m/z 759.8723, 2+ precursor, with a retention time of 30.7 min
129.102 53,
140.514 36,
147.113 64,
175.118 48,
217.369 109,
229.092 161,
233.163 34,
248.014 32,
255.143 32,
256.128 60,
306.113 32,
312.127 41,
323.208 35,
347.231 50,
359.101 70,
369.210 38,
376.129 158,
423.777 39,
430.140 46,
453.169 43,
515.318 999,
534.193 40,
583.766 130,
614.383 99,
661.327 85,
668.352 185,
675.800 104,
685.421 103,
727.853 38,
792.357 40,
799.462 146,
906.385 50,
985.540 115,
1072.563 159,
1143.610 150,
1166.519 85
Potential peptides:
  NNM[Oxidation]ASWNAVPASIK: confident, 99%
Modifications: oxidation on M3; Precursor error: +0.3 ppm; Intensity explained: 70%; Backbone bonds with an ion: 10 of 13; Neutral mass: 1517.730 Da
Peak identities:
129.102 53 [y1-H2O],
140.514 36 [?],
147.113 64 [y1],
175.118 48 [?],
217.369 109 [?],
229.092 161 [b2],
233.163 34 [?],
248.014 32 [?],
255.143 32 [?],
256.128 60 [PAS internal],
306.113 32 [M[Oxidation]AS internal],
312.127 41 [b3-CH4SO],
323.208 35 [?],
347.231 50 [y3],
359.101 70 [b3-NH3],
369.210 38 [PASI internal],
376.129 158 [b3],
423.777 39 [?],
430.140 46 [b4-NH3],
453.169 43 [?],
515.318 999 [y5],
534.193 40 [b5],
583.766 130 [?],
614.383 99 [y6],
661.327 85 [?],
668.352 185 [?],
675.800 104 [?],
685.421 103 [y7],
727.853 38 [?],
792.357 40 [?],
799.462 146 [y8],
906.385 50 [?],
985.540 115 [y9],
1072.563 159 [y10],
1143.610 150 [y11],
1166.519 85 [?]

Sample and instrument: The proteins had been digested by trypsin. Acquisition was done on Q Exactive HF.